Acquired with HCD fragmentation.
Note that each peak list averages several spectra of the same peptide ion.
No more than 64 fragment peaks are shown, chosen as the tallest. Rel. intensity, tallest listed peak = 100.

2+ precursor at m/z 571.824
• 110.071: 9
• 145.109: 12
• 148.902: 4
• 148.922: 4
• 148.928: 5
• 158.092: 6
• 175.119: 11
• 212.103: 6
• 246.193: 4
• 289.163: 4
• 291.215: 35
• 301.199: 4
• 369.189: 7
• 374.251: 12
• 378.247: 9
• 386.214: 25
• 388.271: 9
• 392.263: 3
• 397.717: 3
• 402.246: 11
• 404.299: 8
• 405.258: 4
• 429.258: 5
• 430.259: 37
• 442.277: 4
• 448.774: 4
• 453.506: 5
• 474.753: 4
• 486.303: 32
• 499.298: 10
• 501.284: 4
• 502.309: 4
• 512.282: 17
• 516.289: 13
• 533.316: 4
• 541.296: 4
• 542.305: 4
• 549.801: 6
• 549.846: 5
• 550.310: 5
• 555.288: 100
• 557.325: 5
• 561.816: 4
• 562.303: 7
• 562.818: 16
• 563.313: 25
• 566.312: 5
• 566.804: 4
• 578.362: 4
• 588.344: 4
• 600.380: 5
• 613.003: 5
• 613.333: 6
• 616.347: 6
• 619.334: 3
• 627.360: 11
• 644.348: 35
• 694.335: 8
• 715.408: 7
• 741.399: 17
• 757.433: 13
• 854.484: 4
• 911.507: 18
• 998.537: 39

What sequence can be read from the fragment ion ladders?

The precursor at m/z 571.824 with charge 2+ has a neutral mass of 1141.633 Da.

y ions: C-terminus first, starting mass water plus a proton (19.018):
y1 175.119: +156.101 = R
y3 386.214: +211.095 = a mass that would fit N + P
y4 499.298: +113.084 = L/I
y5 627.360: +128.062 = Q
y6 741.399: +114.039 = N
y8 911.507: +170.108 = a mass that would fit A + V, or G + L/I
Remaining mass between the last y ion and MH+: 231.13 = S with the terminal +144.10

b series, N-terminal residue first, counted from a proton (1.007):
b2 289.163: +288.156 = a mass that would fit G + S, after taking off the terminal +144.10
b3 402.246: +113.083 = L/I
b4 516.289: +114.043 = N
b5 644.348: +128.059 = Q
b6 757.433: +113.085 = L/I
b7 854.484: +97.051 = P
Difference between MH+ less water and the last b ion: 270.15 = a mass that would fit N + R

From b 289.163, y 911.507 and the neutral mass: 57.02 = G
From b 854.484, y 175.119 and the neutral mass: 114.04 = N

The matching sequence is [+144.1021]-SGLNQIPNR, which has a calculated mass of 1141.633 Da. The ladders do not distinguish L from I.

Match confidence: almost certain
Fragment assignments: 145.109: cleaved tag | 158.092: y1-NH3 | 175.119: y1 | 289.163: b2 | 369.189: y3-NH3 | 374.251: a3 | 386.214: y3 | 402.246: b3 | 499.298: y4 | 516.289: b4 | 562.818: precursor-H2O^2 | 563.313: precursor-NH3^2 | 616.347: a5 | 627.360: y5 | 644.348: b5 | 741.399: y6 | 757.433: b6 | 854.484: b7 | 911.507: y8